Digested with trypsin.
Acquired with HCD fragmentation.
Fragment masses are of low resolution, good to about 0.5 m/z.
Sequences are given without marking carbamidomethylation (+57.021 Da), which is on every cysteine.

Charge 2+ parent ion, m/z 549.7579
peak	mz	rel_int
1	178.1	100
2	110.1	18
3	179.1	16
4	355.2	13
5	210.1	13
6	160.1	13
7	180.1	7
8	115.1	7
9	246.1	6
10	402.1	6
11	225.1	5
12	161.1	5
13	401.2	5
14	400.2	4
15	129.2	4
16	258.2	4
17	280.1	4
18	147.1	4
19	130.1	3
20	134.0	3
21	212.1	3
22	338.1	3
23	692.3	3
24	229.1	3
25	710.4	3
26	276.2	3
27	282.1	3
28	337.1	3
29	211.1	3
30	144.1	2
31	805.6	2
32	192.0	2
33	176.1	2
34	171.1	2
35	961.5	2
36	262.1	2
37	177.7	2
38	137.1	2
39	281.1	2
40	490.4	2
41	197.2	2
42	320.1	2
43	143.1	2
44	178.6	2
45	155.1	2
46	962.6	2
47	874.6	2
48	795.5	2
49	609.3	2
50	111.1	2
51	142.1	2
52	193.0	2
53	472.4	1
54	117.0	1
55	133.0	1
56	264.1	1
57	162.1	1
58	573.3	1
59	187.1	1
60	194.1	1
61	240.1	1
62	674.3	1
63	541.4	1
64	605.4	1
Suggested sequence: HSGPDDTIEK (99%)
PTMs: none | Elemental formula: C45H71N13O19 | Calculated monoisotopic mass: 1097.4989 Da | Error: +2.1 ppm | Neutral mass: 1097.501 Da | Order taken from the database: H1-S2, P4-T7
Fragment annotation:
- 225.1: b(2)
- 129.2: y(1)-H2O
- 258.2: y(2)-H2O
- 147.1: y(1)
- 692.3: b(7)-H2O
- 710.4: b(7)
- 276.2: y(2)
- 282.1: b(3)
- 805.6: b(8)-H2O